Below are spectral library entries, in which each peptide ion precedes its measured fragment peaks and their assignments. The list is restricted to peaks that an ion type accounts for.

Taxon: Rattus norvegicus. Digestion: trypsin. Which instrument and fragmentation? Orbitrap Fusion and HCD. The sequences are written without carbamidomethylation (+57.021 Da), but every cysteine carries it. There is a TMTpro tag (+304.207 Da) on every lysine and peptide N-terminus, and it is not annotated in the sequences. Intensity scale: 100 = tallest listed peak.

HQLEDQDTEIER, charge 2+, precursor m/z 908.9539
158.093, 7 = y1-NH3+
175.119, 43 = y1+
215.139, 4 = internal LE-CO
231.098, 7 = internal TE
243.134, 7 = internal LE
244.093, 4 = internal DQ
287.135, 6 = y2-NH3+
304.162, 6 = y2+
305.215, 13 = whole tag
400.219, 4 = y3-NH3+
414.279, 36 = a1+
417.246, 26 = y3+
442.274, 46 = b1+
528.277, 5 = b6++
542.338, 5 = a2+
546.289, 6 = y4+
570.333, 27 = b2+
585.790, 7 = b7++
627.308, 5 = b8-H2O++
629.327, 4 = y5-H2O+
647.337, 100 = y5+
655.421, 5 = a3+
683.417, 11 = b3+
700.835, 3 = b9++
762.364, 6 = y6+
812.459, 9 = b4+
872.412, 12 = y7-H2O+
873.394, 16 = y7-NH3+
890.423, 52 = y7+
927.487, 13 = b5+
988.425, 3 = y8-NH3+
1005.449, 16 = y8+
1055.543, 4 = b6+
1134.492, 7 = y9+
1170.572, 5 = b7+
1247.575, 12 = y10+
1357.624, 7 = y11-H2O+
1358.613, 12 = y11-NH3+
1375.633, 4 = y11+
Confidence: almost certain, 99%

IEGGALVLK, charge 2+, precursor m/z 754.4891
186.088, 3 = internal GGA
299.171, 5 = internal GGAL
305.214, 67 = whole tag
315.130, 5 = internal EGGA
390.304, 62 = a1+
418.299, 86 = b1+
451.320, 100 = y1+
519.346, 5 = a2+
547.341, 40 = b2+
564.404, 68 = y2+
604.363, 13 = b3+
661.385, 28 = b4+
663.473, 38 = y3+
704.427, 23 = a5+
732.422, 92 = b5+
776.557, 15 = y4+
817.511, 16 = a6+
845.506, 87 = b6+
847.592, 5 = y5+
904.614, 5 = y6+
916.580, 8 = a7+
944.574, 59 = b7+
961.636, 15 = y7+
1057.659, 20 = b8+
1072.667, 4 = y8-H2O+
1090.679, 14 = y8+
Confidence: almost certain, 99%

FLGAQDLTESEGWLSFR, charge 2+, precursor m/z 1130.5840
120.081, 12 = immonium F
158.093, 10 = y1-NH3+
159.092, 13 = immonium W
175.119, 23 = y1+
201.124, 4 = internal LS
207.113, 9 = internal SF-CO
235.108, 4 = internal SF
244.093, 5 = internal QD
244.108, 9 = internal GW
305.161, 5 = y2-NH3+
305.215, 31 = whole tag
322.188, 7 = y2+
392.193, 6 = y3-NH3+
409.220, 11 = y3+
424.288, 67 = a1+
452.283, 100 = b1+
505.277, 5 = y4-NH3+
522.304, 8 = y4+
537.372, 9 = a2+
565.367, 27 = b2+
622.389, 24 = b3+
665.431, 7 = a4+
693.426, 13 = b4+
708.383, 4 = y5+
765.405, 45 = y6+
821.486, 10 = b5+
894.445, 5 = y7+
936.511, 22 = b6+
981.480, 23 = y8+
982.483, 26 = y8+ iso1
1049.594, 6 = b7+
1110.520, 4 = y9+
1211.568, 5 = y10+
1324.653, 29 = y11+
1325.656, 46 = y11+ iso1
1439.680, 6 = y12+
1440.684, 10 = y12+ iso1
1695.797, 5 = y15+
Confidence: almost certain, 99%

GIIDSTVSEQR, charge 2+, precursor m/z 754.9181
158.093, 10 = y1-NH3+
175.119, 43 = y1+
286.151, 11 = y2-NH3+
303.178, 59 = y2+
305.215, 20 = whole tag
362.236, 19 = b1+
432.221, 6 = y3+
447.325, 10 = a2+
475.320, 16 = b2+
588.403, 9 = b3+
703.431, 19 = b4+
719.370, 7 = y6+
788.390, 7 = y7-H2O+
790.462, 6 = b5+
806.400, 100 = y7+
873.499, 7 = b6-H2O+
921.429, 6 = y8+
Confidence: almost certain, 99%

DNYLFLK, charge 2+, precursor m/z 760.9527
120.081, 8 = immonium F
136.076, 4 = immonium Y
233.165, 2 = internal LF-CO
250.119, 3 = internal NY-CO
261.160, 2 = internal LF
278.113, 5 = internal NY
305.214, 27 = whole tag
391.197, 13 = internal NYL
420.241, 65 = b1+
451.319, 100 = y1+
506.289, 12 = a2+
534.284, 50 = b2+
564.404, 50 = y2+
669.352, 55 = a3+
697.347, 87 = b3+
711.472, 46 = y3+
782.436, 26 = a4+
792.421, 4 = b4-H2O+
793.403, 5 = b4-NH3+
810.431, 79 = b4+
824.556, 15 = y4+
929.505, 17 = a5+
940.476, 3 = b5-NH3+
957.499, 55 = b5+
987.618, 6 = y5+
1070.583, 15 = b6+
1101.662, 8 = y6+
Confidence: almost certain, 99%